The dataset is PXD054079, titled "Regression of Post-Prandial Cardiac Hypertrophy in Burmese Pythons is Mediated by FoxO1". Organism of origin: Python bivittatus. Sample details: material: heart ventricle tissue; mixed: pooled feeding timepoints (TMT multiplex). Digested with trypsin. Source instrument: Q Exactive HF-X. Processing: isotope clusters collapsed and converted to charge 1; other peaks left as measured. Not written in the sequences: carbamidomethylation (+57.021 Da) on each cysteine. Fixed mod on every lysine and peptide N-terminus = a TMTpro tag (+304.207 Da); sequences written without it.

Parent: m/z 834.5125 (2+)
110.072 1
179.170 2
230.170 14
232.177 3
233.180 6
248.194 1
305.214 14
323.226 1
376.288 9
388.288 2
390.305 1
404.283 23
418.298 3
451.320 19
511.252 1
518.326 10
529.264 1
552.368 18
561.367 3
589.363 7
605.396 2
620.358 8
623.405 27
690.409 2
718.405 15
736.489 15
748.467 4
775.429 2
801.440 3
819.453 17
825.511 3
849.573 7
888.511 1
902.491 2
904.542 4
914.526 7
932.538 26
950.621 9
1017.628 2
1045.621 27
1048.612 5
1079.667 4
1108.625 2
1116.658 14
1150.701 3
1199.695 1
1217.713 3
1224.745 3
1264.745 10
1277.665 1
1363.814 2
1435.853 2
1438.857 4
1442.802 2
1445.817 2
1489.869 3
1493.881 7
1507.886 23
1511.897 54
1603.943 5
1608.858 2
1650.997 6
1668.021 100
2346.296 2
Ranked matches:
#1 VNAETLIATK - 99%
Modified residues: only the fixed ones; Formula: C62[13C]14H132N14[15N]4O22; Calculated mass: 1667.0115 Da; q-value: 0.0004; Protein match: Titin (TTN, A0A9F5I8Y1); Species: Python bivittatus; Precursor neutral mass: 1667.010 Da; Order taken from the database: none
Explained peaks: 305.214 tag ion, 376.288 a1, 404.283 b1, 451.320 y1, 518.326 b2, 552.368 y2, 561.367 a3, 589.363 b3, 605.396 y3-H2O, 623.405 y3, 690.409 a4, 718.405 b4, 736.489 y4, 801.440 b5-H2O, 819.453 b5, 825.511 precursor-H2O 2+, 849.573 y5, 904.542 a6, 914.526 b6-H2O, 932.538 b6, 950.621 y6, 1017.628 a7, 1045.621 b7, 1079.667 y7, 1116.658 b8, 1150.701 y8, 1199.695 b9-H2O, 1217.713 b9, 1264.745 y9, 1668.021 precursor